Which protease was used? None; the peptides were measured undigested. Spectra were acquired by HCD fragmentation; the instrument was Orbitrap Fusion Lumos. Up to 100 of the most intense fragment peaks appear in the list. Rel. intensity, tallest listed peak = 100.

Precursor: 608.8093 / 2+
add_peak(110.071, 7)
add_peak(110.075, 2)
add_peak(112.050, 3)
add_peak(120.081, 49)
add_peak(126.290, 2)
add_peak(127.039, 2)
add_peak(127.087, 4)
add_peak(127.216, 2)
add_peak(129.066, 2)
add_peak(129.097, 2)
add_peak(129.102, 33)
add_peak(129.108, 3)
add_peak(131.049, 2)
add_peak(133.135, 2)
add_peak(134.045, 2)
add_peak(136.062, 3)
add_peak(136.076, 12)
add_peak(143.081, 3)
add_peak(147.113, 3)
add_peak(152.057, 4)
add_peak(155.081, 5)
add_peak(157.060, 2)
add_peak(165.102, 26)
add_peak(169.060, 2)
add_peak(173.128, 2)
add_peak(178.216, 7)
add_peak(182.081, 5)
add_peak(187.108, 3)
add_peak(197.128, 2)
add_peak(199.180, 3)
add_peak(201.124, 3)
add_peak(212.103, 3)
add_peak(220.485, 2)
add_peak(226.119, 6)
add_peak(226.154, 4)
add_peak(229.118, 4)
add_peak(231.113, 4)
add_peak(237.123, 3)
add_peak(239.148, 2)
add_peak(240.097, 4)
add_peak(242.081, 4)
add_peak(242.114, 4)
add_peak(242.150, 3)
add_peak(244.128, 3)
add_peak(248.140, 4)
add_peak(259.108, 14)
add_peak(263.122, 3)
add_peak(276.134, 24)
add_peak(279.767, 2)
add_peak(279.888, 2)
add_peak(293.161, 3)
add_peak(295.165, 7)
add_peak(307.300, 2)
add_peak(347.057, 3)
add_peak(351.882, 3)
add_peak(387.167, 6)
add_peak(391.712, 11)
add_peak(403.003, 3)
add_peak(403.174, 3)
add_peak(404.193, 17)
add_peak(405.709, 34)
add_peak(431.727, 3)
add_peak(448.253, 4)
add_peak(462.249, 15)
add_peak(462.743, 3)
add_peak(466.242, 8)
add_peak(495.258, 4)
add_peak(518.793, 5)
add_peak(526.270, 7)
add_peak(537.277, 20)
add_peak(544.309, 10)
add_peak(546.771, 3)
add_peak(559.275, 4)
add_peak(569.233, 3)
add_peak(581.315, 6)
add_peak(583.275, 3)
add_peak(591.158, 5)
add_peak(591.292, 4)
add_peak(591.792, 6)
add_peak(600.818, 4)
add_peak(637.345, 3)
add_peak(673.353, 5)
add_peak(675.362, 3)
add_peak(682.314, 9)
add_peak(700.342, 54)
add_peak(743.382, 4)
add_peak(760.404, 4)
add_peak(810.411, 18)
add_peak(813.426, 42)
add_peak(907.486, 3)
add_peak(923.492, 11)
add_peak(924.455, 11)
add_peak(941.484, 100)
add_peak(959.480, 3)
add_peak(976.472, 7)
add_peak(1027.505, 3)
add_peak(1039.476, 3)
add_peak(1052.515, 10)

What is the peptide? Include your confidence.
FQQIYARQY
Confidence: 99%

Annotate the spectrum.
120.08 = imm F, 136.08 = imm Y, 182.08 = y1, 242.15 = internal QI, 248.14 = a2, 259.11 = b2-NH3, 276.13 = b2, 387.17 = b3-NH3, 404.19 = b3, 466.24 = y3, 537.28 = y4, 700.34 = y5, 813.43 = y6, 907.49 = b7, 924.46 = y7-NH3, 941.48 = y7, 1052.52 = y8-NH3

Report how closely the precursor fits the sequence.
Since the calculated m/z is 608.8091, the error works out to +0.3 ppm.

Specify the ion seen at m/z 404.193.
Identity of m/z 404.193: b3 - the first 3 residues (FQQ), charge 1+.

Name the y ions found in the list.
y1, y3, y4, y5, y6 and y7.

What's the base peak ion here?
Assignment for m/z 941.484: y7, i.e. the last 7 residues (QIYARQY), charge 1+.